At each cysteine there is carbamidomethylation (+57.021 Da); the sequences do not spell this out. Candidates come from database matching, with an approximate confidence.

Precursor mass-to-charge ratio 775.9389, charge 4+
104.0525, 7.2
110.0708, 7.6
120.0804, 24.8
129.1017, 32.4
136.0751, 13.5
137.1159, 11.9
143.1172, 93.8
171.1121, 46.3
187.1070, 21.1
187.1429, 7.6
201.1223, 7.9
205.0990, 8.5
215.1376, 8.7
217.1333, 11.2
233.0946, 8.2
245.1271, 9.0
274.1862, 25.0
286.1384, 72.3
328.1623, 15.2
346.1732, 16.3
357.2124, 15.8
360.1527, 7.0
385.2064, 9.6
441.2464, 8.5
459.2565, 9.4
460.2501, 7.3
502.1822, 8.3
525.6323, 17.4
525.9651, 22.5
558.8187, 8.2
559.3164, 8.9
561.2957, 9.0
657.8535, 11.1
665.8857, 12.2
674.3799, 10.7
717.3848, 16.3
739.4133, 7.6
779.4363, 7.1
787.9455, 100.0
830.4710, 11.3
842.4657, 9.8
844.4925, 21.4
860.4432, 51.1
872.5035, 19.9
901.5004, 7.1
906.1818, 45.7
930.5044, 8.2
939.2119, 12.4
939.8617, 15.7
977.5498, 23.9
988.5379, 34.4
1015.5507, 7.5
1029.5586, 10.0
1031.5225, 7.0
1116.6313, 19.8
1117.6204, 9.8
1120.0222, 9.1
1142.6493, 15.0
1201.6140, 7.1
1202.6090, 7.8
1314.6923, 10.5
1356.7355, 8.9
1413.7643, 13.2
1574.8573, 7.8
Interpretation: GLDVTSLRPFDLVIPFTIKKGEITGEVR
Match confidence: 0.99
Mods: none | Formula: C142H234N36O41 | Mass error: -2.2 ppm | Bonds covered: 18 of 27 | Source protein: Filamin-A (FLNA, P21333) | Stretches of unproven order: G1-L2, S6-R8, P9-D11, T17-I18, G21-E22, G25-E26, V27-R28
Labelled peaks: {"120.0804": "immonium F", "143.1172": "a2", "171.1121": "b2", "187.1429": "int. TI-CO", "201.1223": "int. VT", "215.1376": "int. TI", "217.1333": "int. PF-CO", "245.1271": "int. PF", "274.1862": "y2", "286.1384": "b3", "328.1623": "int. PFT-H2O", "346.1732": "int. PFT", "357.2124": "a4", "360.1527": "int. PFD", "385.2064": "b4", "459.2565": "int. IPFT", "460.2501": "y4", "525.6323": "y14+++", "525.9651": "y14+++ isotope", "558.8187": "y10++", "559.3164": "y10++ isotope", "561.2957": "y5", "657.8535": "b12++", "665.8857": "y12++", "674.3799": "y6", "739.4133": "y13++", "779.4363": "y14-NH3++", "787.9455": "y14++", "842.4657": "b8", "844.4925": "y15++", "860.4432": "y8", "872.5035": "y23+++", "906.1818": "y24+++", "939.2119": "y25+++", "977.5498": "y26+++", "988.5379": "y9", "1116.6313": "y10", "1201.6140": "b11", "1202.6090": "b11 isotope", "1314.6923": "b12", "1413.7643": "b13"}

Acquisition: Material from Homo sapiens was analysed. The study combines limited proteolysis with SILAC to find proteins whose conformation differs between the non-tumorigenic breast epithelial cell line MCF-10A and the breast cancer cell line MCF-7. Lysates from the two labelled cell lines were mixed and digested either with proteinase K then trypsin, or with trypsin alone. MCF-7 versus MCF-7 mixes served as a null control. Sample conditions: material: cell lysate; method: SILAC, Q Exactive; silac pair: MCF-10A vs MCF-7. Which fragmentation method? HCD.